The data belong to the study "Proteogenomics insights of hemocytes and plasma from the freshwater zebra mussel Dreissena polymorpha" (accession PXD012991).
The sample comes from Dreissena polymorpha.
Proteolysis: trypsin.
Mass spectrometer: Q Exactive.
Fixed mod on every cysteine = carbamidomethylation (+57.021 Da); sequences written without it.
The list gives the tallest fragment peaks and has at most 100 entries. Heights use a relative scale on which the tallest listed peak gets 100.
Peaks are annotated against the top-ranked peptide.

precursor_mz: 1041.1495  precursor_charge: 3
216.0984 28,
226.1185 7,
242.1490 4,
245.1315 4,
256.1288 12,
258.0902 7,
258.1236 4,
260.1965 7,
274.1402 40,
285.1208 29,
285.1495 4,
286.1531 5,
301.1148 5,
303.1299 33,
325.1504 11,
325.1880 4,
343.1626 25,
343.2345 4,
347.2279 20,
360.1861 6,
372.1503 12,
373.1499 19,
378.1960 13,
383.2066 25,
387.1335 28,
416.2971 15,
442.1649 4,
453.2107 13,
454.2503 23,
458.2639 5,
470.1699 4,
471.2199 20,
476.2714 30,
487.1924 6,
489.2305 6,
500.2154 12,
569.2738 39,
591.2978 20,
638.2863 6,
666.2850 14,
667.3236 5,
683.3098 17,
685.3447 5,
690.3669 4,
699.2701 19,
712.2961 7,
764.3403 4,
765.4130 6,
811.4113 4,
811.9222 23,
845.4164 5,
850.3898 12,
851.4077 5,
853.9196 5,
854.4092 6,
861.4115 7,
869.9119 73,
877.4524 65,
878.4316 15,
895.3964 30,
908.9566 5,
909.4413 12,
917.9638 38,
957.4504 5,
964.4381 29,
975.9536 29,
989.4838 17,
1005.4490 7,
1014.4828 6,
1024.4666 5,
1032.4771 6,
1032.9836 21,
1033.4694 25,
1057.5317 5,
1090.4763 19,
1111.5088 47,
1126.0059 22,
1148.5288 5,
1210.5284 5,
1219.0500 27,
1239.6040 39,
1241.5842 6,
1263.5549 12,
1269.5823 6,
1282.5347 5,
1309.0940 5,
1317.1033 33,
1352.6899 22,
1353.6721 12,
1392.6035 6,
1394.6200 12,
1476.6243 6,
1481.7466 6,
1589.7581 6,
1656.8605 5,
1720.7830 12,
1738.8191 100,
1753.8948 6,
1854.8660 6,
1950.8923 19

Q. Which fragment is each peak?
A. 216.0984 is internal SQ; 226.1185 is internal QP; 256.1288 is b3-H2O; 258.0902 is internal PC; 258.1236 is internal WA; 260.1965 is y2; 274.1402 is b3; 285.1208 is internal SSQ-H2O; 286.1531 is internal VW; 301.1148 is internal ADN; 303.1299 is internal SSQ; 325.1880 is internal QPV; 343.1626 is b4-H2O; 347.2279 is y3; 373.1499 is internal WAD; 383.2066 is internal PVW; 387.1335 is internal PCE; 458.2639 is y4-H2O; 470.1699 is internal PDPC; 471.2199 is b5-H2O; 476.2714 is y4; 487.1924 is internal WADN; 489.2305 is b5; 500.2154 is internal PCEI; 569.2738 is internal PVWAD; 591.2978 is y5; 683.3098 is internal PVWADN; 685.3447 is b7; 690.3669 is y6; 712.2961 is internal PDPCEI; 850.3898 is y7; 854.4092 is b8-NH3; 869.9119 is y14²⁺; 964.4381 is y8; 975.9536 is y16²⁺; 1024.4666 is y17-NH3²⁺; 1090.4763 is y18²⁺; 1111.5088 is y9; 1126.0059 is y19²⁺; 1210.5284 is y20-NH3²⁺; 1219.0500 is y20²⁺; 1239.6040 is y10; 1317.1033 is y22²⁺; 1352.6899 is y11; 1738.8191 is y14; 1950.8923 is y16

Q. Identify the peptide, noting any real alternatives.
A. SVSSQPVWADNPDPCEIKFNCVDESLK (99%)